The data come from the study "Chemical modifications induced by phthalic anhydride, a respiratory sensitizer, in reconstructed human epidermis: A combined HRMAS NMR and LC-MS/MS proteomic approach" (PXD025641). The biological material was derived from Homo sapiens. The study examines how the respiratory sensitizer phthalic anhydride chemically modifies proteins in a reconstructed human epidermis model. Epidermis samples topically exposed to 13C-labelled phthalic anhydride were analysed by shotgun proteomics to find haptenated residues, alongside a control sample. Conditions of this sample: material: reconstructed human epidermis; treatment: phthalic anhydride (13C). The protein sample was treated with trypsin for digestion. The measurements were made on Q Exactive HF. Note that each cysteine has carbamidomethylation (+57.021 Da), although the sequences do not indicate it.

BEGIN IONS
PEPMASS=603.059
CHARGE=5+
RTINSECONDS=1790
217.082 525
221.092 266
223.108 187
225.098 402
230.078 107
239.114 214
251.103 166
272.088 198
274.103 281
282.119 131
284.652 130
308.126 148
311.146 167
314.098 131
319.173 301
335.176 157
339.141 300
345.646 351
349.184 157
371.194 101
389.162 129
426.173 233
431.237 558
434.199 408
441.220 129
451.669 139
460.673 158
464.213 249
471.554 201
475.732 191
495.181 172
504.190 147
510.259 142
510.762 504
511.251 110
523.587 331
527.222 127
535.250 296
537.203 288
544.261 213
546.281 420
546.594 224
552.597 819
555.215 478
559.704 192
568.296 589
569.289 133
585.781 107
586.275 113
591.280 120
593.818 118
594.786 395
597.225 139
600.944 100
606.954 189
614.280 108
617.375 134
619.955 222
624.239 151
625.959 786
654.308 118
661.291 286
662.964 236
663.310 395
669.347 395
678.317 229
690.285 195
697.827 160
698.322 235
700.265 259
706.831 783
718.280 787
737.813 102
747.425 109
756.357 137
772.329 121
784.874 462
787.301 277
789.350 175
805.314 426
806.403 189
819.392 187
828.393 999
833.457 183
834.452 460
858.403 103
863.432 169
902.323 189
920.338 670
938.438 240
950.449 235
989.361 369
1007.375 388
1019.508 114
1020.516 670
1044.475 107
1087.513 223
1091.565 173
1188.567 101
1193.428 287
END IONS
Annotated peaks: 828.393 = y16++, 552.597 = y16+++, 718.280 = b7, 625.959 = y18+++, 706.831 = y13++, 920.338 = b9, 568.296 = y5, 431.237 = y4, 217.082 = internal SE, 555.215 = b6, 784.874 = y15++, 805.314 = b8, 225.098 = internal HS, 663.310 = y12++, 594.786 = y11++, 669.347 = y6, 1007.375 = b10, 989.361 = b10-H2O, 523.587 = y15+++, 339.141 = b4, 535.250 = y10-H2O++, 537.203 = b6-H2O, 1193.428 = b12, 274.103 = internal SEG, 787.301 = b8-H2O, 221.092 = internal GY, 700.265 = b7-H2O, 938.438 = y18++, 698.322 = y13-NH3++, 950.449 = y9, 426.173 = b5, 1087.513 = y10, 239.114 = internal HT, 544.261 = y10++, 471.554 = y13+++, 690.285 = a7, 559.704 = b11-H2O++, 475.732 = y9++, 806.403 = y7, 902.323 = b9-H2O, 606.954 = y17+++, 223.108 = internal YS-CO, 819.392 = y16-H2O++, 495.181 = b10-H2O++, 863.432 = y8, 311.146 = a4, 251.103 = internal YS, 697.827 = y13-H2O++, 460.673 = b9++, 335.176 = y6++, 308.126 = internal GYS, 504.190 = b10++, 451.669 = b9-H2O++, 597.225 = b12++, 756.357 = y14++, 282.119 = internal SGH, 284.652 = y5++, 527.222 = a6, 654.308 = y12-H2O++, 586.275 = y11-NH3++, 585.781 = y11-H2O++, 1188.567 = y11
Interpretation: GSGHSEYSDSEGYSGVSHTHSGHTHGQAR, probability 0.99
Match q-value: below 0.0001 | Protein: Filaggrin-2 (FLG2, Q5D862) | Observed mass: 3010.259 Da | Order taken from the database: G1-H4, G26-R29